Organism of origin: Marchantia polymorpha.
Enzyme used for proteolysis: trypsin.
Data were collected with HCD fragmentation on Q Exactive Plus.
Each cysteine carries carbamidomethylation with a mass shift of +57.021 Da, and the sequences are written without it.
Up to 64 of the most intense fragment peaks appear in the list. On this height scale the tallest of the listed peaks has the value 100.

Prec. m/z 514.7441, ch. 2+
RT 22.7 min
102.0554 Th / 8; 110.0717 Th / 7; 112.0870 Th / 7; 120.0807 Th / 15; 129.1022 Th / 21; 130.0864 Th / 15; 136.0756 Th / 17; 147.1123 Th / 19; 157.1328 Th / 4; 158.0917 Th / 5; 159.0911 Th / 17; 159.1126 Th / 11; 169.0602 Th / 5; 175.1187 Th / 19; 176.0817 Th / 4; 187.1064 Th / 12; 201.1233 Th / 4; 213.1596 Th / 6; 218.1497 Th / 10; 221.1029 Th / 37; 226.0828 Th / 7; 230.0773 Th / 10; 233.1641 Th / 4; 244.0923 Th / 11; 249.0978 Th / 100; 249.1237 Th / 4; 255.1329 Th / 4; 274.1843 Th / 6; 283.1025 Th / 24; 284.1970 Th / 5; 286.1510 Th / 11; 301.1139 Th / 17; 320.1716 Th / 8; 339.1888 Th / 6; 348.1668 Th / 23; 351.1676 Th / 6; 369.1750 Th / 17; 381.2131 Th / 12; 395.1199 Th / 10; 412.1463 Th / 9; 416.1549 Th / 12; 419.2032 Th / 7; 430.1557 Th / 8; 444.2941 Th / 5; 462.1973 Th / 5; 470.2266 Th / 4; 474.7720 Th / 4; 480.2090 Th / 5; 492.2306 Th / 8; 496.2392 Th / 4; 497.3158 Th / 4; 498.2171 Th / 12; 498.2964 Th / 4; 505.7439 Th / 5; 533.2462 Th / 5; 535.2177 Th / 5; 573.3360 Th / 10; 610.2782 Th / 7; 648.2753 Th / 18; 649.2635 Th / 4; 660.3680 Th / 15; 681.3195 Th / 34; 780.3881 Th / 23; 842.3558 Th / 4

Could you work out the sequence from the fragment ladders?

Converting the precursor at m/z 514.7441 (2+) to neutral mass gives 1027.474 Da.

The y ions, taken from the C-terminus, build up from water plus a proton (19.018):
y1 147.1123: +128.0945 = K
y2 218.1497: +71.0374 = A
y3 381.2131: +163.0634 = Y
y4 496.2392: +115.0261 = D
y5 610.2782: +114.0390 = N
y6 681.3195: +71.0413 = A
y7 780.3881: +99.0686 = V
What is left from the last y ion to MH+: 248.09 = tentatively M(+15.99) + T, order unknown

b series, N-terminal end first, starting from the mass of a proton (1.007):
b2 249.0978: +248.0905 = tentatively M(+15.99) + T, order unknown
b3 348.1668: +99.0690 = V
b4 419.2032: +71.0364 = A
b5 533.2462: +114.0430 = N
b6 648.2753: +115.0291 = D
The last b ion falls 362.20 short of MH+ minus water, which corresponds to a gap, not read here

The steps fix {248.0905}VANDYAK, where a mass stands for residues that they leave open.

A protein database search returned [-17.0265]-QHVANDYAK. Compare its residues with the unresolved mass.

248.0905: [-17.0265]-QH, 248.091 by calculation
The peptide's calculated mass is 1027.472 Da.

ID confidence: 99%
Labelled peaks: imm. H (110.0717) | y1-H2O (129.1022) | y1-NH3 (130.0864) | imm. Y (136.0756) | y1 (147.1123) | y2-NH3 (201.1233) | y2 (218.1497) | a2 (221.1029) | internal-ND (230.0773) | b2 (249.0978) | internal-AND (301.1139) | a3 (320.1716) | b3 (348.1668) | y3 (381.2131) | b4 (419.2032) | y4 (496.2392) | b5 (533.2462) | y5 (610.2782) | b6 (648.2753) | y6 (681.3195) | y7 (780.3881)